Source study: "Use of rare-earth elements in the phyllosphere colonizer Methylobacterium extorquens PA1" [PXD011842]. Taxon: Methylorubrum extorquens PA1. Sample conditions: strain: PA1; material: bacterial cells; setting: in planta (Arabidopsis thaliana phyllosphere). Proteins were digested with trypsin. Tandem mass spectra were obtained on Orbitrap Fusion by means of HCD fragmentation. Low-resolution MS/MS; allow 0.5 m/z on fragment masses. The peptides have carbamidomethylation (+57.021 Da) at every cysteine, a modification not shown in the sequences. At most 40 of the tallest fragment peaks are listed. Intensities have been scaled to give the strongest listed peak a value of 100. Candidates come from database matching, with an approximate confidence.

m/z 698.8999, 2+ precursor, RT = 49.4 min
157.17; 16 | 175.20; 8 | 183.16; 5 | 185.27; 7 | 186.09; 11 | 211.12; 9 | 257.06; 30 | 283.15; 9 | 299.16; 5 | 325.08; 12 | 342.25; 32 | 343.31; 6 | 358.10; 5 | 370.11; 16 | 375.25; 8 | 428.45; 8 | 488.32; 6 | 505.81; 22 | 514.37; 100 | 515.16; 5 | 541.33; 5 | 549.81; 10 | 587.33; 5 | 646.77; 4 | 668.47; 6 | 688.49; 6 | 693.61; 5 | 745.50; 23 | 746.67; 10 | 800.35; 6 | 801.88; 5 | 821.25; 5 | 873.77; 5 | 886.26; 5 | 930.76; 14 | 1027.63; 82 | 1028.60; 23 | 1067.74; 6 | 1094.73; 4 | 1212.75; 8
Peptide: ALGGAPGQGTVLTVR, probability 0.99
Matched intensity: 70% | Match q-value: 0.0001 | Taxon: Methylorubrum extorquens
Labelled peaks: y1 175.20 | y3 375.25 | y4 488.32 | y5 587.33 | y6 688.49 | y7 745.50 | y9 930.76 | y10 1027.63 | y10²⁺ 514.37 | y11²⁺ 549.81 | y13 1212.75 | b2 185.27 | b4 299.16 | b5 370.11 | y8-H2O²⁺ 428.45 | a5 342.25 | a2 or y1-H2O 157.17 | y7 13C 746.67 | y10 13C 1028.60